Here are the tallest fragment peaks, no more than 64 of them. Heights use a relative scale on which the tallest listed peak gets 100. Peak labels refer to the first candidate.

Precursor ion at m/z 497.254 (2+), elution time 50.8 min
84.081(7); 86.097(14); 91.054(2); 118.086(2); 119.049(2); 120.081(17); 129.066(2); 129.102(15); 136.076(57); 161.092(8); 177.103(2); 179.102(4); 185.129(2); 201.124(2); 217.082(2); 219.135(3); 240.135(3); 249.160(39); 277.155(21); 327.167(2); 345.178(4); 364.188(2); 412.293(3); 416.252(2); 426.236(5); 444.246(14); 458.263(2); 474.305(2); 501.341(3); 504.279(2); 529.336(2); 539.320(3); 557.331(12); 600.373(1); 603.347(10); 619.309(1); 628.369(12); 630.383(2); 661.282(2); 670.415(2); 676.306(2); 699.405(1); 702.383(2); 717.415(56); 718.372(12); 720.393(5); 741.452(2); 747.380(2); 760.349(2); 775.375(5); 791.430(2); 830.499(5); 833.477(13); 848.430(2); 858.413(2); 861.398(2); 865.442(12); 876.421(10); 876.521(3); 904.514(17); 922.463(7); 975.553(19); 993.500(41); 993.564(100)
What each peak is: 118.086 = y1 | 120.081 = imm. F | 129.066 = b2 | 201.124 = y2-H2O | 219.135 = y2 | 474.305 = y4 | 603.347 = y5 | 676.306 = b6 | 718.372 = y6 | 747.380 = a7 | 775.375 = b7 | 848.430 = a8 | 858.413 = b8-H2O | 865.442 = y7 | 876.421 = b8 | 922.463 = y8 | 993.500 = parent
Ranking:
  AGFDERVTV (0.90)
Modified residues: none; Theoretical neutral mass: 992.4927 Da; Intensity explained: 22%; From protein: DNA-dependent protein kinase catalytic subunit (PRKDC, P78527); Location: 3720-3728; Species: Homo sapiens; Neutral mass: 992.493 Da; Order not fixed by the main ion series: none
Apparently also in the isolation window: YLSEKVLAA, 2+, precursor 497.29. Ions: 161.092 = y2 | 277.155 = b2 | 364.188 = b3 | 501.341 = y5 | 630.383 = y6 | 717.415 = y7 | 720.393 = b6 | 830.499 = y8 | 833.477 = b7 | 904.514 = b8

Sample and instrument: The biological source of the sample is Homo sapiens. Sample conditions: run type: fraction series; strain: SK-N-MC expressing HLA-A*02:01; material: cells; health: Ewing sarcoma; treatment: untreated; extract: HLA class I peptides (bb7.2 immunoprecipitation); fraction: 7. Protease treatment was omitted before the peptides were measured. The experiment used Orbitrap Fusion as its mass spectrometer.